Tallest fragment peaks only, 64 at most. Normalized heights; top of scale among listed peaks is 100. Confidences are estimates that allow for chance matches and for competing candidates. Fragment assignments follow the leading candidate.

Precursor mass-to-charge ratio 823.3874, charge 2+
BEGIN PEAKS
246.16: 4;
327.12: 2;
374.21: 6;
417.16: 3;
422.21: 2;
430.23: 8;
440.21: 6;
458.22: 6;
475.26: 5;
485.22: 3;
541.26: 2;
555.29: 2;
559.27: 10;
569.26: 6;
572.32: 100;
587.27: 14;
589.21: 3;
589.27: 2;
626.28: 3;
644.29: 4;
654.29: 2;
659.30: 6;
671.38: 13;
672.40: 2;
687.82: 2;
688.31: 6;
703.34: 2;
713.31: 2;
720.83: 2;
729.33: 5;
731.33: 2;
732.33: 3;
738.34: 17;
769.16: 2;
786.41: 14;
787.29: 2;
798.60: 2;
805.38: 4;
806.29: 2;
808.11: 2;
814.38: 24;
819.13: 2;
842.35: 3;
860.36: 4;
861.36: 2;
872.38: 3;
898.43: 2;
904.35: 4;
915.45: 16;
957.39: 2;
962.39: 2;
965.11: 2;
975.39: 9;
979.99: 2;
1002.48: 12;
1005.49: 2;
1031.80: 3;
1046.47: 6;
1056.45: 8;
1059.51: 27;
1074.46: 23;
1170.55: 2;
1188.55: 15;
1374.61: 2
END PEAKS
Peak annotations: 246.16 y2 +AR | 374.21 y3 +Q | 475.26 y4 +T | 572.32 y5 +P | 671.38 y6 +V | 786.41 y7 +D | 915.45 y8 +E | 1002.48 y9 +S | 1059.51 y10 +G | 1188.55 y11 +E | 659.30 y12 2+ +E | 1374.61 y13 +G | 687.82 y13 2+ | 738.34 y14 2+ +T | 458.22 b5 | 587.27 b6 +E | 644.29 b7 +G | 731.33 b8 +S | 860.36 b9 +E | 975.39 b10 +D | 1074.46 b11 +V | 555.29 y5-NH3 | 898.43 y8-NH3 | 1170.55 y11-H2O | 729.33 y14-H2O 2+ | 440.21 b5-H2O | 569.26 b6-H2O | 626.28 b7-H2O | 713.31 b8-H2O | 842.35 b9-H2O | 957.39 b10-H2O | 1056.45 b11-H2O | 430.23 a5 | 559.27 a6 | 1046.47 a11 | 814.38 prec-H2O 2+ | 417.16 internal-TGEE
Ranked matches:
1. GLTGEEGSEDVPTQAR, high
Chemical formula: C66H108N20O29
Monoisotopic mass: 1644.7591 Da
Precursor mass error: +0.7 ppm
Share of listed intensity explained: 86%
Cleavages seen: 13 of 15
Precursor neutral mass: 1644.760 Da
Order taken from the database: G1-L2, A15-R16

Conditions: The sample is from Adineta vaga. Recorded for this sample: material: whole animal soluble protein extract. The sample was digested using trypsin. Instrument | timsTOF Pro.